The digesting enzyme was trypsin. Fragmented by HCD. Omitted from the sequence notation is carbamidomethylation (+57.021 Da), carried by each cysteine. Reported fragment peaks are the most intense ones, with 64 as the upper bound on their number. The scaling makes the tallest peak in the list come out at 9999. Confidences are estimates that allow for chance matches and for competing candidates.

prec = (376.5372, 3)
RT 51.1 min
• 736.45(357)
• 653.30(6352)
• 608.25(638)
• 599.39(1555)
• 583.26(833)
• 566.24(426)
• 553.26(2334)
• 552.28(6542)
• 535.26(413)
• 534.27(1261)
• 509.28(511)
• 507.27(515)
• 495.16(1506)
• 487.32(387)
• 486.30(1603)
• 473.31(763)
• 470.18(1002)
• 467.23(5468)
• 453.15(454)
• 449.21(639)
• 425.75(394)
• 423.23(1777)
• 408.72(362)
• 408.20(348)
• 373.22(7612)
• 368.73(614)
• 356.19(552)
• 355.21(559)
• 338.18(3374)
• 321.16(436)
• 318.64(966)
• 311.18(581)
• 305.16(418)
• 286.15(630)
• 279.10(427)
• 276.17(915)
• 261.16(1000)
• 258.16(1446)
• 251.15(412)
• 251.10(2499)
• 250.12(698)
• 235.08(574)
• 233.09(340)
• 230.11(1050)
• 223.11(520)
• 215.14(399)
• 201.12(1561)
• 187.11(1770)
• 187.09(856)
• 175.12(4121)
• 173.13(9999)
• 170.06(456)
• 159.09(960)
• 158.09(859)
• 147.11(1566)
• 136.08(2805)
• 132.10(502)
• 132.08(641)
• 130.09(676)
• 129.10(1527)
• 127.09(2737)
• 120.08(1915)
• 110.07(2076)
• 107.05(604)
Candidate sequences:
1. NYNHLLPTR (confident)
Mods: none
Elemental formula: C50H78N16O14
Theoretical neutral mass: 1126.5883 Da
Explained intensity: 27%
Bond coverage: 7 of 8
Neutral mass: 1126.590 Da
Specificity: one end was not made by the enzyme
Order not shown by the fragments: N1-Y2
Fragment matches: 373.22 y3, 175.12 y1, 136.08 imm. Y, 110.07 imm. H, 187.11 y3(2+), 486.30 y4, 599.39 y5, 276.17 y2, 158.09 y1-NH3, 250.12 a2, 368.73 y6(2+), 355.21 y3-H2O, 356.19 y3-NH3, 425.75 y7(2+), 736.45 y6